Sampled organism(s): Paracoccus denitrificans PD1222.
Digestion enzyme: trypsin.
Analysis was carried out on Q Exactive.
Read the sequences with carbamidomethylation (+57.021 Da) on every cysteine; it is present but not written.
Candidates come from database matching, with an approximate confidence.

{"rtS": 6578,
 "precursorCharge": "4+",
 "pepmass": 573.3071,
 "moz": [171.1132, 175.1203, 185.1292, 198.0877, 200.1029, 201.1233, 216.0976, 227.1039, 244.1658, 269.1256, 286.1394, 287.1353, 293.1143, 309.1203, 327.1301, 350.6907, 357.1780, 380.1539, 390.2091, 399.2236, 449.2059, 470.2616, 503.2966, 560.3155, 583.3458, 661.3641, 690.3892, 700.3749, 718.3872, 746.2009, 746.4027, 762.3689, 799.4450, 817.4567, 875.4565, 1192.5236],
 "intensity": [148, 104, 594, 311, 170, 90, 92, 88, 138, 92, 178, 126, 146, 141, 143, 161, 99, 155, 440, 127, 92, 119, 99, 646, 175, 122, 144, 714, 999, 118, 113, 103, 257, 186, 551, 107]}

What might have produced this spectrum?
LALGDIYELAQGGTAVGTGLNTR (0.99)

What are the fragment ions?
- 171.1132: internal LG
- 175.1203: y1
- 185.1292: b2
- 198.0877: internal NT-H2O
- 200.1029: internal AQ
- 216.0976: internal NT
- 286.1394: internal LGD
- 287.1353: internal GGTA
- 293.1143: internal YE
- 350.6907: y7-H2O++
- 357.1780: internal ALGD
- 390.2091: y3
- 399.2236: internal LGDI
- 449.2059: internal GDIY
- 470.2616: b5
- 503.2966: y4
- 560.3155: y5
- 583.3458: b6
- 661.3641: y6
- 700.3749: y7-H2O
- 718.3872: y7
- 746.4027: b7
- 799.4450: y8-H2O
- 817.4567: y8
- 875.4565: b8

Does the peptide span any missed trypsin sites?
Count: 0.

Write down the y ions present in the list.
y1, y3, y4, y5, y6, y7 and y8.

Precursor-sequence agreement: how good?
theoretical_mz=573.3064; error=+1.2 ppm.

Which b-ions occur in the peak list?
b2, b5, b6, b7 and b8.